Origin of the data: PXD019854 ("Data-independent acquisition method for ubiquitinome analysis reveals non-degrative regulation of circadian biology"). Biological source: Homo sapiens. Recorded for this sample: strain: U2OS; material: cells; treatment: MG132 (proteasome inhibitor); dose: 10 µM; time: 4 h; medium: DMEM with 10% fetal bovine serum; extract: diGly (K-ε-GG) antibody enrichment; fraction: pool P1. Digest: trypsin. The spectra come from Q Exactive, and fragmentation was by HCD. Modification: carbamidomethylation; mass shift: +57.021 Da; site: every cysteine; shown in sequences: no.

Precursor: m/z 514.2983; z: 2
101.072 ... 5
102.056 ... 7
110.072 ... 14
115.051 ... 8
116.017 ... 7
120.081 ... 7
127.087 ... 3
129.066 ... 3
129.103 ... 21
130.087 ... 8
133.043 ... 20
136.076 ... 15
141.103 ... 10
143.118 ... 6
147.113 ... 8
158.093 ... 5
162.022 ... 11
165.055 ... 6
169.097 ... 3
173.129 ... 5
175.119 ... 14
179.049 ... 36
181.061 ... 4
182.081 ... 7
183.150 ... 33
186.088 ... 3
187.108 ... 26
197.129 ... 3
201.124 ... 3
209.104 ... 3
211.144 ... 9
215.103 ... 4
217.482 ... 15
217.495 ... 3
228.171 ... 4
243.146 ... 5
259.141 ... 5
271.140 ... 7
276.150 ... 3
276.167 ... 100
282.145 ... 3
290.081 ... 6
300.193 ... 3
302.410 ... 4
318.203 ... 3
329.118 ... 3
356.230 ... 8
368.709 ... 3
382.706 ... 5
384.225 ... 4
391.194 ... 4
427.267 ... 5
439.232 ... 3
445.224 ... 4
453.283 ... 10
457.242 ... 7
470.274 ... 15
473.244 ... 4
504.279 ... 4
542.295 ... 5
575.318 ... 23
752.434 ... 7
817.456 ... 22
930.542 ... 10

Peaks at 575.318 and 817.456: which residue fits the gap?
The gap equals 242.138 and corresponds to lysine (K) with a diglycine remnant of ubiquitin, which has a residue mass of 242.138.

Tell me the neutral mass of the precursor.
With 1.00728 as the proton mass, (m/z − 1.00728) × 2 = 1026.582 Da.

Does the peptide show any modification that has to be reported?
Yes: a diglycine remnant of ubiquitin on K3.

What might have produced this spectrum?
- PLK[+114.0429]ALDTR (99%)

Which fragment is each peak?
y1-NH3 158.093
y1 175.119
a2 183.150
b2 211.144
y2-NH3 259.141
y2 276.167
y3 391.194
int. LK[+114.0429]A 427.267
b3 453.283
y4 504.279
int. K[+114.0429]ALD 542.295
y5 575.318
b6 752.434
y6 817.456
y7 930.542